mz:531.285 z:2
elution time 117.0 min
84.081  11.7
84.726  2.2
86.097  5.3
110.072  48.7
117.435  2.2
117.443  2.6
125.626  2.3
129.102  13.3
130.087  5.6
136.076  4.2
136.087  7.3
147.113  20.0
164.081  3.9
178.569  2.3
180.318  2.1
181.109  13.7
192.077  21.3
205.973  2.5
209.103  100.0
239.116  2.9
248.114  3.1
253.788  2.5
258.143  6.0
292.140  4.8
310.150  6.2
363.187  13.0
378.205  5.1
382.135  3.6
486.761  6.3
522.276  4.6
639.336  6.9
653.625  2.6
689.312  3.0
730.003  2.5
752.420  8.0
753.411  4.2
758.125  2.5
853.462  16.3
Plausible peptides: {"AHTLYISEK": "very strong"}
Modifications: none
Chemical formula: C48H76N12O15
Cleavages seen: 5 of 8
Measured neutral mass: 1060.555 Da
Ions assigned:
84.081	immonium K-17
86.097	immonium L/I
110.072	immonium H
129.102	y1-18
130.087	y1-17
136.076	immonium Y
147.113	y1
181.109	a2
209.103	b2
258.143	y2-18
292.140	b3-18
310.150	b3
363.187	y3
378.205	int TLY
486.761	y8-18^2+
522.276	precursor-18^2+
639.336	y5
752.420	y6
853.462	y7

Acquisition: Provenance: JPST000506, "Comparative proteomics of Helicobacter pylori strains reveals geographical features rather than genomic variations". Sample conditions: organism: Helicobacter pylori. The protease used was trypsin.